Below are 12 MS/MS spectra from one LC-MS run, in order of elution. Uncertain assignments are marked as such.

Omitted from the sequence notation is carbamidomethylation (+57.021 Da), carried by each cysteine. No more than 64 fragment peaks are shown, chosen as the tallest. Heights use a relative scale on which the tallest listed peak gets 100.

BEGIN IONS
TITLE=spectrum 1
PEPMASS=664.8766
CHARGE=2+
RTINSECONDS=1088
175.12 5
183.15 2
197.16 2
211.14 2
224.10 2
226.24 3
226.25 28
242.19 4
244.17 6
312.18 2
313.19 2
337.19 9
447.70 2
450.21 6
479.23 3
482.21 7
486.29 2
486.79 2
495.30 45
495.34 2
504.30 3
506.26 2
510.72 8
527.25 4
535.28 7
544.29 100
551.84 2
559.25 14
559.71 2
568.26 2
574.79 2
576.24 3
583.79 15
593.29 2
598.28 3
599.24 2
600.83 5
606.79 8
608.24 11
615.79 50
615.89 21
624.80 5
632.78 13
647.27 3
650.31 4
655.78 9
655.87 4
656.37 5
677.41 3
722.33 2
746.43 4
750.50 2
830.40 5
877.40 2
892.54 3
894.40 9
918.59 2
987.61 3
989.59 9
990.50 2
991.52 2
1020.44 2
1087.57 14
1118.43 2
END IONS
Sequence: KIPPTRPKS(ph)PK
Confidence: 0.98
Also possible: nothing close
Matched peaks:
mz,ion
544.29,y9^2
495.30,y9-H3PO4^2
615.89,precursor-H3PO4^2
1087.57,y9
989.59,y9-H3PO4
535.28,y9-H2O^2
244.17,y2
600.83,y10^2
656.37,precursor-NH3^2
242.19,b2
655.87,precursor-H2O^2
987.61,b9-H3PO4
892.54,y8-H3PO4
677.41,internal PPTRPK
551.84,y10-H3PO4^2
183.15,internal IP-CO
918.59,b8
211.14,internal IP
313.19,y3-H3PO4

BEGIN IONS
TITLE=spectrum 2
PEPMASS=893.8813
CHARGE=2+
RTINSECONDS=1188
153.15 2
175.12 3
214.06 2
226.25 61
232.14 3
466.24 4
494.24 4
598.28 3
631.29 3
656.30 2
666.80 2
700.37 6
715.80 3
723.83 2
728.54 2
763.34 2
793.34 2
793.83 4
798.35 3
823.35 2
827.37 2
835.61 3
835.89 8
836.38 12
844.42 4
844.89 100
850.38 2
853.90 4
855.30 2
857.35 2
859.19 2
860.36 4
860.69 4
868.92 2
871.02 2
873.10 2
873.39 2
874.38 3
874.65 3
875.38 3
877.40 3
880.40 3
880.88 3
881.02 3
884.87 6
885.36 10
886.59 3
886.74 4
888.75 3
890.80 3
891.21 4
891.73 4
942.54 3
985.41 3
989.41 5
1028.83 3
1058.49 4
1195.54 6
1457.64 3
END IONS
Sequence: IENHHQDDGLTQS(ph)GR
Confidence: 0.65
Also possible: IENHHQDDGLT(ph)QSGR (0.30)
Matched peaks (top candidate):
mz,ion
844.89,precursor-H3PO4^2
885.36,precursor-NH3^2
700.37,y7-H3PO4
884.87,precursor-H2O^2
1195.54,y11-H3PO4
989.41,b8
1058.49,y10-H3PO4
494.24,b4
466.24,a4
598.28,y11-H3PO4^2
232.14,y2
1457.64,b13-H3PO4
874.38,b7
631.29,b5
798.35,y7
175.12,y1
666.80,y12-H3PO4^2
857.35,b7-NH3
723.83,y13-H3PO4^2

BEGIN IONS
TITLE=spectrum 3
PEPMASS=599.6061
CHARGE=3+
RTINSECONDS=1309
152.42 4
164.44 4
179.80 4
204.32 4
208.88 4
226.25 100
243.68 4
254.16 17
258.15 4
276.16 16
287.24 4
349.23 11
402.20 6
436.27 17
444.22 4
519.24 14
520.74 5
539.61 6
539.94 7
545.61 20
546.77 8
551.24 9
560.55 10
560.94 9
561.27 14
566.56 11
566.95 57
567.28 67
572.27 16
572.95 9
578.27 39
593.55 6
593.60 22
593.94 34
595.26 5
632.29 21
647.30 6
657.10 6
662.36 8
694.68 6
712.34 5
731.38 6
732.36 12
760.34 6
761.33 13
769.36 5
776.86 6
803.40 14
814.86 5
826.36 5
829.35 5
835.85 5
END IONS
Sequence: RPLS(ph)PESM(ox)AGNREEK
Confidence: 0.99
Also possible: nothing close
Matched peaks:
mz,ion
567.28,precursor-H3PO4^3+i
566.95,precursor-H3PO4^3
578.27,precursor-CH4SO^3
593.94,precursor-H2O^3+i
593.60,precursor-H2O^3
632.29,y11^2
436.27,b4-H3PO4
254.16,b2
276.16,y2
519.24,y9^2
803.40,y7
761.33,b13^2
732.36,y6
349.23,b3-H2O
662.36,b6-H3PO4
760.34,b6
776.86,b14-H3PO4^2
402.20,y7^2
829.35,b7-H2O
712.34,b13-H3PO4^2
258.15,y2-H2O

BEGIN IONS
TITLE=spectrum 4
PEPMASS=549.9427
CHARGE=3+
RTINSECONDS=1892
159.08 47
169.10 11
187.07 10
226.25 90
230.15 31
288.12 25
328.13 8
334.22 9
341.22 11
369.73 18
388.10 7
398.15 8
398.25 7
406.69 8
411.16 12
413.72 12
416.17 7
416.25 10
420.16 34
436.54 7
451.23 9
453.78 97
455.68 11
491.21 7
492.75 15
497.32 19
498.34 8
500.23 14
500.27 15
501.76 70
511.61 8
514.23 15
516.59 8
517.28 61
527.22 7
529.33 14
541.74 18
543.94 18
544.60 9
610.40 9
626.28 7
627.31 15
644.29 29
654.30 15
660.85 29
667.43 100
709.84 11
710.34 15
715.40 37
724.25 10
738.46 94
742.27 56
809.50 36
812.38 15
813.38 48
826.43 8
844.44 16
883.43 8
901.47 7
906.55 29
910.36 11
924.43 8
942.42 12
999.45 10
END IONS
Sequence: TKS(ph)DTEPAAGIRPPK
Confidence: 0.90
Also possible: TKSDT(ph)EPAAGIRPPK (0.05)
Matched peaks (top candidate):
mz,ion
667.43,y6
453.78,y9^2
738.46,y7
517.28,precursor-H3PO4^3
742.27,b6
809.50,y8
420.16,b7^2
230.15,b2
906.55,y9
660.85,y13-H3PO4^2
644.29,b6-H3PO4
497.32,y4
543.94,precursor-H2O^3
369.73,y7^2
812.38,b8-H3PO4
654.30,b12^2
710.34,y13^2+i
411.16,b7-H2O^2
341.22,y3
910.36,b8
455.68,b8^2
169.10,internal PA
709.84,y13^2
724.25,b6-H2O
610.40,y5
334.22,y6^2
406.69,b8-H3PO4^2
398.25,internal AGIR

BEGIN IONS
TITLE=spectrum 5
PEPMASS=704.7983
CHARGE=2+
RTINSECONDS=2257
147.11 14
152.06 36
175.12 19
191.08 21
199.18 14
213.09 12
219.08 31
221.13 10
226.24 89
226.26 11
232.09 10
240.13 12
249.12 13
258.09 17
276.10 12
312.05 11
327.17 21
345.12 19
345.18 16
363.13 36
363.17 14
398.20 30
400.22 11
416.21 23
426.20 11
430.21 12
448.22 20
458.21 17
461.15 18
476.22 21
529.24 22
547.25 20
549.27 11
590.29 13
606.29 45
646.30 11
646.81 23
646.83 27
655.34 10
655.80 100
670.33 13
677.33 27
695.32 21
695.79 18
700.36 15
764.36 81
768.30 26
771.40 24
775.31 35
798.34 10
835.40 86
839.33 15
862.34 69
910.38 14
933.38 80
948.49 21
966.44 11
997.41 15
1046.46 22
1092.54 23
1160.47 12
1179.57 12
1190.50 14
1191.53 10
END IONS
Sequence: MSGSLASAGSVS(ph)M(ox)K
Confidence: 0.95
Also possible: nothing close
Matched peaks:
mz,ion
655.80,precursor-H3PO4^2
835.40,y9-H3PO4
764.36,y8-H3PO4
933.38,y9
862.34,y8
606.29,y6-H3PO4
363.13,b4
775.31,y7
219.08,b2
677.33,y7-H3PO4
1092.54,y12-H3PO4
1046.46,y10
529.24,b6-H2O
948.49,y10-H3PO4
191.08,a2
476.22,b5
448.22,a5
547.25,b6
345.12,b4-H2O
461.15,y3
695.79,precursor-H2O^2
258.09,b3-H2O
458.21,b5-H2O
345.18,internal SGSL
363.17,y3-H3PO4
147.11,y1
590.29,y13-H3PO4^2
276.10,b3
1179.57,y13-H3PO4
549.27,y5-H3PO4
232.09,internal SGS
798.34,y8-CH4SO

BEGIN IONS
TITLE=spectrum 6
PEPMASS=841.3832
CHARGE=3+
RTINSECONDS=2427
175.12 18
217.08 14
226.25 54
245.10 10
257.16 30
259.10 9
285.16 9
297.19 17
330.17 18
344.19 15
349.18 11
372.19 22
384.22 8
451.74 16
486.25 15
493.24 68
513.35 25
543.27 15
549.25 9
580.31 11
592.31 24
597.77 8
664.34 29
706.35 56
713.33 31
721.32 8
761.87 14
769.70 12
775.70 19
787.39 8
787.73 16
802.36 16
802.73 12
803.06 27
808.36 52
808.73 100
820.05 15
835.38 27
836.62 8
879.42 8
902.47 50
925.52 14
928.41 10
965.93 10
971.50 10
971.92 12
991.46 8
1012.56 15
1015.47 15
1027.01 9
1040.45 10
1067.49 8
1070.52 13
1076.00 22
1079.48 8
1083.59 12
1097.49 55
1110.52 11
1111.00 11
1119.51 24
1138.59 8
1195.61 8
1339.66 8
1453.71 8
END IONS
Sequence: SEILHSSNNDPM(ox)ASGSAS(ph)QPLKR
Confidence: 0.55
Also possible: SEILHSSNNDPM(ox)ASGS(ph)ASQPLKR (0.45)
Matched peaks (top candidate):
mz,ion
808.73,precursor-H3PO4^3
1097.49,b10
713.33,y13^2
664.34,y13-H3PO4^2
835.38,precursor-H2O^3
513.35,y4
175.12,y1
330.17,b3
1012.56,y10-H3PO4
820.05,precursor-CH4SO^3
217.08,b2
925.52,y9-H3PO4
1083.59,y11-H3PO4
971.92,y18^2
1110.52,y10
580.31,b5
928.41,y17^2
1040.45,y19^2
549.25,b10^2
991.46,y19-H3PO4^2
879.42,y17-H3PO4^2
597.77,b11^2
1079.48,b10-H2O

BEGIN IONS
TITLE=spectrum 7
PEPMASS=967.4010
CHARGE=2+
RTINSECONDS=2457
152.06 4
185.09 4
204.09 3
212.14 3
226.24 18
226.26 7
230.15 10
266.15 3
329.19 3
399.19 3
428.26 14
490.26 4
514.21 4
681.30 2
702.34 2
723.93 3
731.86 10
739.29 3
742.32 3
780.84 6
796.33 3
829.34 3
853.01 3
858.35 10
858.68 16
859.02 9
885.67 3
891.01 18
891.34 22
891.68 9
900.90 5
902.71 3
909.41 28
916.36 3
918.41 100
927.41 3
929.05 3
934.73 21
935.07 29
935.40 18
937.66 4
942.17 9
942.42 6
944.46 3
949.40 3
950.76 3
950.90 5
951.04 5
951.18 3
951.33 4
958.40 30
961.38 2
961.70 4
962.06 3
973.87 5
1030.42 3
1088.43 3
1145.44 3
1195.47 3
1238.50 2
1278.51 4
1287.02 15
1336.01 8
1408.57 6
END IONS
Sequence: EEDHLDDDRVS(ph)DVGPR
Confidence: 0.90
Also possible: nothing close
Matched peaks:
mz,ion
918.41,precursor-H3PO4^2
958.40,precursor-H2O^2
428.26,y4
731.86,y13-H3PO4^2
780.84,y13^2
1408.57,b12-H3PO4
951.33,b8-H2O
329.19,y3
829.34,y14-H2O^2
739.29,b6

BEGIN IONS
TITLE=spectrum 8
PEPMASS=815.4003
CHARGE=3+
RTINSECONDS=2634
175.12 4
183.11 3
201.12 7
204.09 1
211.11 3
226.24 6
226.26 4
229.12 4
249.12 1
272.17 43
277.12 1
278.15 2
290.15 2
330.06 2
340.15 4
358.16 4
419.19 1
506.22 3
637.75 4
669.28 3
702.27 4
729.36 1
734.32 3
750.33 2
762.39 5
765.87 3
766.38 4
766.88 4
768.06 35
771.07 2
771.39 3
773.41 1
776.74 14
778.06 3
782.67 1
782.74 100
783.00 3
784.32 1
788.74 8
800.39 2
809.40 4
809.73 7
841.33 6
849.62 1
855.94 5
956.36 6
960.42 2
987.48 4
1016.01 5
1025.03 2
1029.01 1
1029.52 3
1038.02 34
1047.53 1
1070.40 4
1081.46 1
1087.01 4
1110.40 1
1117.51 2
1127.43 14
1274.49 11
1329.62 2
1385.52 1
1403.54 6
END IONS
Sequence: RANCNLACLGAQKPRPPTS(ph)PR
Confidence: 0.90
Also possible: nothing close
Matched peaks:
mz,ion
782.74,precursor-H3PO4^3
272.17,y2
1038.02,b19-H3PO4^2
809.73,precursor-NH3^3
855.94,b15^2
175.12,y1
1087.01,b19^2
987.48,y8
809.40,precursor-H2O^3
734.32,y6
800.39,b7
1329.62,b12
960.42,b8

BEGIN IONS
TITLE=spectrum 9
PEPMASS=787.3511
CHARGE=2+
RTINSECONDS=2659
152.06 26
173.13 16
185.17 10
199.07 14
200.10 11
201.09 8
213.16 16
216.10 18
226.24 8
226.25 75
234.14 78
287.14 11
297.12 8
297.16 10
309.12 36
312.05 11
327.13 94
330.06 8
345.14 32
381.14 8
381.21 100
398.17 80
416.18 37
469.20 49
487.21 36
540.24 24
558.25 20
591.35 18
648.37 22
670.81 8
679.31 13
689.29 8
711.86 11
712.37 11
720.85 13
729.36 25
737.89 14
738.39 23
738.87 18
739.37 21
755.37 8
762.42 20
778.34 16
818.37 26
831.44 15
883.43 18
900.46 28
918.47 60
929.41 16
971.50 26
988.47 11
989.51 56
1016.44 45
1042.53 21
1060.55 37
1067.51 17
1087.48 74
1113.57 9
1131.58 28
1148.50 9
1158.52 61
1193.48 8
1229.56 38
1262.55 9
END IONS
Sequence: ESQAAASS(ph)NGPIFSK
Confidence: 0.99
Also possible: nothing close
Matched peaks:
mz,ion
381.21,y3
327.13,b3-H2O
398.17,b4-H2O
234.14,y2
1087.48,y10
1158.52,y11
918.47,y9-H3PO4
989.51,y10-H3PO4
469.20,b5-H2O
1016.44,y9
1229.56,y12
1060.55,y11-H3PO4
416.18,b4
487.21,b5
345.14,b3
1131.58,y12-H3PO4
540.24,b6-H2O
648.37,y6
558.25,b6
762.42,y7
591.35,y5
216.10,internal SQ
778.34,precursor-H2O^2
929.41,y8
831.44,y8-H3PO4
199.07,b2-H2O
679.31,y13^2
200.10,internal QA
287.14,internal SQA
1193.48,b12

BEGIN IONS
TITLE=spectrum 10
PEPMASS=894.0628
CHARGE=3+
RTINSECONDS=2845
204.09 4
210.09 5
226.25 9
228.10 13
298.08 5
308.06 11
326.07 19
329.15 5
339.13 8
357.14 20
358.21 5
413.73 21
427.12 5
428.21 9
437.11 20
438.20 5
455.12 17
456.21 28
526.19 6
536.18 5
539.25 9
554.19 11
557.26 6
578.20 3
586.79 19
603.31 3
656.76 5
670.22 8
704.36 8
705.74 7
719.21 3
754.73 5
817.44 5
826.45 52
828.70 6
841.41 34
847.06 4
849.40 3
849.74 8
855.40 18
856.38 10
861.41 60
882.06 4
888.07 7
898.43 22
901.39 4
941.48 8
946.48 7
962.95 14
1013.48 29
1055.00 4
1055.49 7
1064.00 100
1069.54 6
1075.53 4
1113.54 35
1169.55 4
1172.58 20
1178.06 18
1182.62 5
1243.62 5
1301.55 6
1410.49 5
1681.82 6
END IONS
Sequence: S(ph)GTEVTTENPSGEELQDPSQRPNK
Confidence: 0.95
Also possible: nothing close
Matched peaks:
mz,ion
1064.00,y19^2
826.45,y7
1113.54,y20^2
841.41,y15^2
1013.48,y18^2
456.21,b5-H3PO4
898.43,y16^2
413.73,y7^2
357.14,b4-H3PO4
437.11,b4-H2O
326.07,b3
1178.06,y21^2
455.12,b4
962.95,y17^2
228.10,b3-H3PO4
554.19,b5
308.06,b3-H2O
941.48,y8
1055.49,y19-NH3^2
888.07,precursor-H2O^3
557.26,b6-H3PO4
1069.54,y9
526.19,a5
1681.82,y15
536.18,b5-H2O
358.21,y3
427.12,a4
298.08,a3
1182.62,y10
901.39,b9-H3PO4
1055.00,y19-H2O^2
1169.55,y21-NH3^2

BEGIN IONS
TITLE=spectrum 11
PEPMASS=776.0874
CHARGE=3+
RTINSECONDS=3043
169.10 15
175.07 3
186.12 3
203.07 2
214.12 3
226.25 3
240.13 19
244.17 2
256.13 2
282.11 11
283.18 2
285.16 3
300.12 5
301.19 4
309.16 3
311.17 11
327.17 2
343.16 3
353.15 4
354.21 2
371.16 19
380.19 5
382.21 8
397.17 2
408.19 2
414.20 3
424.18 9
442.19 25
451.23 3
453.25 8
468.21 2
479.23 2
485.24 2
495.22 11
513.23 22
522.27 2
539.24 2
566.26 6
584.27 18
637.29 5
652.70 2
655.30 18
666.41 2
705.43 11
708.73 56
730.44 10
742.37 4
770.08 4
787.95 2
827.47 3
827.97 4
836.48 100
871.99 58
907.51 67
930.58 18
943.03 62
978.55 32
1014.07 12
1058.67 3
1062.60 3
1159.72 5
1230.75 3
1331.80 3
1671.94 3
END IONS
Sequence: DSPAAAAAPDGATATKPKPPPIGPK
Confidence: 0.99
Also possible: nothing close
Matched peaks:
mz,ion
836.48,y17^2
907.51,y19^2
943.03,y20^2
871.99,y18^2
708.73,y23^3
978.55,y21^2
442.19,b5
513.23,b6
371.16,b4
240.13,internal PAA
655.30,b8
584.27,b7
930.58,y9
169.10,internal PA
1014.07,y22^2
705.43,y7
311.17,internal PAAA
495.22,b6-H2O
282.11,b3-H2O
730.44,y15^2
424.18,b5-H2O
453.25,internal PAAAAA
382.21,internal PAAAA
566.26,b7-H2O
300.12,b3
1159.72,y11
637.29,b8-H2O
353.15,b4-H2O
301.19,y3
770.08,precursor-H2O^3
827.97,y17-H2O^2+i
1062.60,y23^2
414.20,a5
214.12,internal AAA
1058.67,y10
343.16,a4
175.07,a2
1331.80,y13
827.47,y17-H2O^2
285.16,internal AAAA
1230.75,y12
1671.94,y17
283.18,y3-H2O
203.07,b2
666.41,y13^2
244.17,y2
327.17,internal SPAA
485.24,a6
787.95,y16^2
256.13,internal SPA

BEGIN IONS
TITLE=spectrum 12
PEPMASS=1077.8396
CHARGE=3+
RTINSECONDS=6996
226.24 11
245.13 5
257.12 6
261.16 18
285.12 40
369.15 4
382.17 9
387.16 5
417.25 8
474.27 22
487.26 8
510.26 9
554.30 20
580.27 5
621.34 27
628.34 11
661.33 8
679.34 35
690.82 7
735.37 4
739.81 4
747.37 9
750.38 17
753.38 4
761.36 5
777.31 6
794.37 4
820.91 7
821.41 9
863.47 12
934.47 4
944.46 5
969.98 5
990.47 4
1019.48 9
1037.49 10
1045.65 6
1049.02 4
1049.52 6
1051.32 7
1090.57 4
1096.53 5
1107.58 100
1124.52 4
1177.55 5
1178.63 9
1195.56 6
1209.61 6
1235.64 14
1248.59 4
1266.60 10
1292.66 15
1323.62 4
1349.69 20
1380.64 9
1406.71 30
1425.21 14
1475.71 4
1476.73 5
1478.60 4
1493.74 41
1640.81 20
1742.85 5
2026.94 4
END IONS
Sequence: S(ph)GSAPPTVDGSVSAAGGLFSGGGGAPFLEFGGVNK
Confidence: 0.50
Also possible: SGS(ph)APPTVDGSVSAAGGLFSGGGGAPFLEFGGVNK (0.45)
Matched peaks (top candidate):
mz,ion
1107.58,y10
1493.74,y16
285.12,b4-H3PO4
679.34,b8-H3PO4
1406.71,y15
621.34,y6
474.27,y5
554.30,y10^2
1349.69,y14
1640.81,y17
261.16,y2
750.38,y7
1292.66,y13
1425.21,y31^2
1235.64,y12
863.47,y8
1037.49,b12-H3PO4
1266.60,b15-H3PO4
510.26,internal PPTVD
1178.63,y11
821.41,y17^2+i
382.17,b5-H3PO4
1380.64,b17-H3PO4
747.37,y16^2
487.26,internal PFLE
417.25,y4
820.91,y17^2
1049.52,y23^2+i
257.12,internal AAGG
1195.56,b14-H3PO4
777.31,b8
245.13,internal PF
580.27,b7-H3PO4
969.98,y21^2
2026.94,b25-H3PO4
1049.02,y23^2
794.37,b9-H3PO4
1323.62,b16-H3PO4
934.47,y20^2
1124.52,b13-H3PO4

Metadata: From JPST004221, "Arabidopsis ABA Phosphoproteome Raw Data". The sample derives from Arabidopsis thaliana. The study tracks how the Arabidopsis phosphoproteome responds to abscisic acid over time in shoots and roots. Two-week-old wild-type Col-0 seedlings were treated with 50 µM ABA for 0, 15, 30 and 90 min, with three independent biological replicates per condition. Conditions of this sample: strain: Col-0; genotype: wild type; material: shoot; treatment: abscisic acid (ABA); dose: 50 µM; time: 90 min; extract: phosphopeptide enrichment (HAMMOC). Peptides were generated by digestion with trypsin. MS2 spectra: HCD, acquired on Q Exactive.